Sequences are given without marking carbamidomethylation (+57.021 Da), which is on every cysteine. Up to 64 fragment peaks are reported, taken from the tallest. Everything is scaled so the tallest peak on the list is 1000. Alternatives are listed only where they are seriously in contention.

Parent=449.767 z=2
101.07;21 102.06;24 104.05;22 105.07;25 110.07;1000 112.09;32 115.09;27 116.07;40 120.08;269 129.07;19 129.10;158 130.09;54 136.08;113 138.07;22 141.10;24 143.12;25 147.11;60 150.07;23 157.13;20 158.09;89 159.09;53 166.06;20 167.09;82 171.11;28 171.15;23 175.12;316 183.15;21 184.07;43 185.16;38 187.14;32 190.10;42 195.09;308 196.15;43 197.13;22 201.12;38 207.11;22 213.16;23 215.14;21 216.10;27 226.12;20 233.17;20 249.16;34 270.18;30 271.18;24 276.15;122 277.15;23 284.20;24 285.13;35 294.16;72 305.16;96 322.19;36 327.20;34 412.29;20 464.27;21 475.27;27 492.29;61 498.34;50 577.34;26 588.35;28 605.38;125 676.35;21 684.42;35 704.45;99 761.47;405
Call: HGVLGLFR
Confidence: very strong
PTMs: none
Share of listed intensity explained: 72%
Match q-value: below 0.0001
Neutral mass: 897.519 Da
Fragment annotation: 110.07 (imm H), 761.47 (y7), 175.12 (y1), 195.09 (b2), 120.08 (imm F), 605.38 (y5), 276.15 (b3-H2O), 704.45 (y6), 305.16 (y2-NH3), 158.09 (y1-NH3), 167.09 (a2), 294.16 (b3), 492.29 (y4), 185.16 (internal-VL-CO), 322.19 (y2), 327.20 (internal-GVLG), 112.09 (imm R-NH3), 270.18 (internal-GVL), 171.11 (internal-LG), 588.35 (y5-NH3), 475.27 (y4-NH3), 577.34 (b6), 143.12 (internal-LG-CO), 284.20 (internal-LGL), 213.16 (internal-VL), 464.27 (b5)

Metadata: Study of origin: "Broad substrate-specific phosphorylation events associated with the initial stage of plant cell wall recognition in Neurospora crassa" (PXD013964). Material from Neurospora crassa was analysed. Recorded for this sample: strain: FGSC 2489; genotype: wild type; medium: Vogel's salts, pre-grown on 2% sucrose; treatment: D-galacturonic acid + L-rhamnose; dose: 1 mM each; time: 2 minute. The proteins had been digested by trypsin. The mass spectrometer used for acquisition was Q Exactive.